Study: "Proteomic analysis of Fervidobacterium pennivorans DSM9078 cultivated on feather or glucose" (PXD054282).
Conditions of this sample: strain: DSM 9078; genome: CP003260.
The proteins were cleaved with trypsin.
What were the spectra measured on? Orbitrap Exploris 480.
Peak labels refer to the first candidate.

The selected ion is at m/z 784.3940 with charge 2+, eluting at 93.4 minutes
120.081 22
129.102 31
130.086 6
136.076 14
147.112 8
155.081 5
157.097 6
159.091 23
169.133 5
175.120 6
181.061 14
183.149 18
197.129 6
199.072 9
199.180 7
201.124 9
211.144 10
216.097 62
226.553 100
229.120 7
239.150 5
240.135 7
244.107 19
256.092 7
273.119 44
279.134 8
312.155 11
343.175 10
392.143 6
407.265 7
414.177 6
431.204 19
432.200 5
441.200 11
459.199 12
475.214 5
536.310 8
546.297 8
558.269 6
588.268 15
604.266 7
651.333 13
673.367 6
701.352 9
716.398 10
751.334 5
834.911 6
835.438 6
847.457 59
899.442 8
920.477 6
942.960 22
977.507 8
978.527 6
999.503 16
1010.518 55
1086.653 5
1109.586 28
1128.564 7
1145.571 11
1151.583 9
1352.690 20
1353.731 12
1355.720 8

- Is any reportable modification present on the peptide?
  No modification to report.

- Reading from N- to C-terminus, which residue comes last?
  K, that is, lysine.

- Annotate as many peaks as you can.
  b_2 216.097
y_7 847.457
y_8 1010.518
b_3 273.119
y_1-H2O 129.102
y_9 1109.586
immonium W 159.091
immonium F 120.081
y_11 1352.690
int. GW 244.107
a_4 431.204
int. PVDEF 588.268
immonium Y 136.076
y_5 651.333
b_4 459.199
int. PVDE 441.200
int. PVD 312.155
int. GWV 343.175
b_2-NH3 199.072
int. PVDEFL 701.352
y_4 536.310
y_1 147.112
y_9-H2O++ 546.297
b_8-H2O 899.442
b_3-NH3 256.092
y_3 407.265
b_5 558.269
int. DEF 392.143
int. PV 197.129
y_1-NH3 130.086
int. PV-CO 169.133
int. YPVD 475.214

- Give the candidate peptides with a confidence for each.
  {"SQGWVYPVDEFLK": "99%"}

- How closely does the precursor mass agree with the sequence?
  The deviation from the calculated m/z of 784.3932 is +1.0 ppm.

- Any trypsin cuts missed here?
  Missed sites: 0.

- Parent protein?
  ABC-type sugar transport system, periplasmic component (Ferpe_0452, H9UAP9), residues 91 to 103.